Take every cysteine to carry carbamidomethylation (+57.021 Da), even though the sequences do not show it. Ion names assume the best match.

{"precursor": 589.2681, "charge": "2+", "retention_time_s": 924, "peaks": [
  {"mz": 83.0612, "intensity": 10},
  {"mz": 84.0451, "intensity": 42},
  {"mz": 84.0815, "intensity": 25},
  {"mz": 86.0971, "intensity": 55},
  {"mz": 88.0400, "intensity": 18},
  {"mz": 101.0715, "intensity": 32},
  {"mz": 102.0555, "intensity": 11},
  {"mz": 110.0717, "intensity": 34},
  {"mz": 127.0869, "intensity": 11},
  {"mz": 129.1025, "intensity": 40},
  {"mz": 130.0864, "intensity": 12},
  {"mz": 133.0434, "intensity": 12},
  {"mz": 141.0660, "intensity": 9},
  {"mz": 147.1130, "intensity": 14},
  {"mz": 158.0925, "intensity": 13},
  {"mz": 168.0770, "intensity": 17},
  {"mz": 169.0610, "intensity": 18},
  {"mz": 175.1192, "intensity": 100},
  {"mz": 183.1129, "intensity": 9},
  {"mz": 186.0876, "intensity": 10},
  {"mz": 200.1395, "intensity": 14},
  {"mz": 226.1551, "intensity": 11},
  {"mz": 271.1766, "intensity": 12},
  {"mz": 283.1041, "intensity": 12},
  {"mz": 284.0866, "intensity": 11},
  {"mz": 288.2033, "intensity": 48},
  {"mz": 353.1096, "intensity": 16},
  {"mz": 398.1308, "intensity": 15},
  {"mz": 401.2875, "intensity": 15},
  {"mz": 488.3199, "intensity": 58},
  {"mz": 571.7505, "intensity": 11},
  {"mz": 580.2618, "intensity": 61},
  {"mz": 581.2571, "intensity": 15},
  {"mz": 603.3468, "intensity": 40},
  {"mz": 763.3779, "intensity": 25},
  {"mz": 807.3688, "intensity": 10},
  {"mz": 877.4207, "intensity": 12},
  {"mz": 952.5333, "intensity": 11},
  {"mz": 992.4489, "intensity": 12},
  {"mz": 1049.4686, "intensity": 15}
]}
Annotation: 175.1192 -> y1, 288.2033 -> y2, 401.2875 -> y3, 488.3199 -> y4, 603.3468 -> y5, 763.3779 -> y6, 877.4207 -> y7, 992.4489 -> y8, 1049.4686 -> y9, 186.0876 -> b2, 271.1766 -> y2-NH3, 168.0770 -> b2-H2O, 169.0610 -> b2-NH3, 283.1041 -> b3-H2O, 284.0866 -> b3-NH3, 398.1308 -> b4-NH3, 101.0715 -> a1, 158.0925 -> a2, 580.2618 -> precursor-H2O++, 84.0451 -> Imm-Q-NH3, 86.0971 -> Imm-L/I, 88.0400 -> Imm-D, 133.0434 -> Imm-C(cam)
Best candidate: QGDNCDSIIR
Match confidence: 99%
Molecular formula: C45H76N16O19S | Calculated monoisotopic mass: 1176.5193 Da | Precursor mass error: +2.0 ppm | Bonds covered: 9 of 9 | Source protein: Leucine--tRNA ligase, cytoplasmic (LARS1, Q9P2J5) | Order not fixed by the main ion series: none

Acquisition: Species of origin: Homo sapiens. Sample details: strain: SW1353; material: isolated ribosomes (cytoplasmic fraction); treatment: TGF-beta3; dose: 10 ng/ml; time: 3 days; medium: DMEM high glucose with 10% fetal calf serum; extract: sucrose cushion ribosome pellet. Proteolysis was carried out with trypsin. MS instrument: Q Exactive HF.